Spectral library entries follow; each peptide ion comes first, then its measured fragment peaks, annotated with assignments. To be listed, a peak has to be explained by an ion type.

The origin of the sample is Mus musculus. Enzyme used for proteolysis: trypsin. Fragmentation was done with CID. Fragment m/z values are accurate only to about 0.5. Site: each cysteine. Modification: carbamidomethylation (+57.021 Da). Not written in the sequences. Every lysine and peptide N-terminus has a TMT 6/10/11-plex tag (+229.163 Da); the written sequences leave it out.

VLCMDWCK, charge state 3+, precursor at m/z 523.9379
	159.03[70] = W immonium
	268.72[233] = y2^2
	361.71[509] = y3^2
	376.22[690] = y1
	377.08[94] = y1 13C
	419.21[66] = y4^2
	424.72[75] = b5^2
	442.22[57] = b2
	508.89[409] = b6-H2O^2
	517.69[999] = b6^2
	536.20[757] = y2
	537.21[92] = y2 13C
	588.78[324] = b7-H2O^2
	597.72[583] = b7^2
	602.26[116] = b3
	733.27[83] = b4
	848.27[482] = b5
	849.32[73] = b5 13C
	1034.28[88] = b6
	1035.29[28] = b6 13C
Probability correct: 0.99